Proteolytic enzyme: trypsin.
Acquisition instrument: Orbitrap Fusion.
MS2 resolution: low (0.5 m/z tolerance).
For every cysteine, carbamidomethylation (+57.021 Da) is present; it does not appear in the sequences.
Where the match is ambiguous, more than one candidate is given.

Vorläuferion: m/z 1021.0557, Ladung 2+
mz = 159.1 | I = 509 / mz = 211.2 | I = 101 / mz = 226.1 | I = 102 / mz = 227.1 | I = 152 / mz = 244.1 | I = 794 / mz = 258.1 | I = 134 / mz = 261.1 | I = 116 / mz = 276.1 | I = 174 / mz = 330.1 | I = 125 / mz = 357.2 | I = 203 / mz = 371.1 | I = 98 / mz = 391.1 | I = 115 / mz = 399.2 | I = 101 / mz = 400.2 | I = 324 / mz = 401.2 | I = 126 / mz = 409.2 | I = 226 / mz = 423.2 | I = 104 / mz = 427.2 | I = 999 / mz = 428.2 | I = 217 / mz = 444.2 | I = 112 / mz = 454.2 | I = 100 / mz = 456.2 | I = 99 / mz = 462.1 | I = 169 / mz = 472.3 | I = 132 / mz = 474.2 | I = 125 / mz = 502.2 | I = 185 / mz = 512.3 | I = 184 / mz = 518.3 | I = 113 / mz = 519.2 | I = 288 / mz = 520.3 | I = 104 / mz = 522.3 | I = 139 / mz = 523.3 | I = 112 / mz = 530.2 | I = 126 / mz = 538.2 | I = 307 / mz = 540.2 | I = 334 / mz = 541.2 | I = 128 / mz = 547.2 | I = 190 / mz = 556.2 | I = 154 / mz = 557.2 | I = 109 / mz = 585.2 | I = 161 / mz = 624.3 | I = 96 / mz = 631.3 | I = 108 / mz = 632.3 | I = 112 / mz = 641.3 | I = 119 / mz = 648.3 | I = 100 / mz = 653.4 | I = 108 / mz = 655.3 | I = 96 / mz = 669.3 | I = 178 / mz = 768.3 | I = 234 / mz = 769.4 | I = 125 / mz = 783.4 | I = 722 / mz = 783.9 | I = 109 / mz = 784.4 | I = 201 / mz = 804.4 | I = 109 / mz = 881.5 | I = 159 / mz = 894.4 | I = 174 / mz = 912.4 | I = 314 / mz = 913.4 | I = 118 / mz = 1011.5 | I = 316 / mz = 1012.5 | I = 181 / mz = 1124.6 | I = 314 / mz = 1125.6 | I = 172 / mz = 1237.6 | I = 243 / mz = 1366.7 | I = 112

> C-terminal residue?
Lysine, symbol K.

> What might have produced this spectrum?
GVWGFQELLVEPTLDIPK - secure, 99%

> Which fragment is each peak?
159.1	imm. W
226.1	y2-H2O+
227.1	y2-NH3+
244.1	y2+
357.2	y3+
400.2	b4+
454.2	y4-H2O+
472.3	y4+
519.2	a5+
547.2	b5+
585.2	y5+
669.3	y6-NH3+
783.4	y7+
804.4	b7+
894.4	y8-H2O+
912.4	y8+
913.4	y8+ 13C
1011.5	y9+
1124.6	y10+
1125.6	y10+ 13C
1237.6	y11+
1366.7	y12+

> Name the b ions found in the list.
b4, b5 and b7.

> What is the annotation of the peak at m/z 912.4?
It is y8+ at m/z 912.4: the last 8 residues (EPTLDIPK), charge 1+.

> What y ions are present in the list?
y2, y3, y4, y5, y7, y8, y9, y10, y11 and y12.